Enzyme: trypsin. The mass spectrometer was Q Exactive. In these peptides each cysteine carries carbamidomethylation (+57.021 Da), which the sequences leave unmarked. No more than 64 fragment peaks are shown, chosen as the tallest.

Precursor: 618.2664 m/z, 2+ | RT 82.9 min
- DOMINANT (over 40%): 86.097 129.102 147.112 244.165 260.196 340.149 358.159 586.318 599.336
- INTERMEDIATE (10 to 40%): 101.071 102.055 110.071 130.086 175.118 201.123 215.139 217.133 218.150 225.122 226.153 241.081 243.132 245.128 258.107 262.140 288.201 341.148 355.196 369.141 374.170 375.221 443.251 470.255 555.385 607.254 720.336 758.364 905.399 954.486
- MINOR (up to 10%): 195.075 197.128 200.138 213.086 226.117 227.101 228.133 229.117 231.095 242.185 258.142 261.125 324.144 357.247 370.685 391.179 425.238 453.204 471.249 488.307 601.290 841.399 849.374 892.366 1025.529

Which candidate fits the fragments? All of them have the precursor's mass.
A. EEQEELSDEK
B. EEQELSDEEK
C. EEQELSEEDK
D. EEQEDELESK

Result: C, EEQELSEEDK. Matched b and y ion counts: 4 for A, 4 for B, 6 for C and 3 for D.

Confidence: confident
Ion assignments: immonium L/I (86.10), immonium Q (101.07), a1 (102.06), y1-H2O (129.10), y1-NH3 (130.09), y1 (147.11), a2 (231.10), b2-H2O (241.08), y2 (262.14), b3-H2O (369.14), y3 (391.18), y5 (607.25), y6 (720.34), y7 (849.37)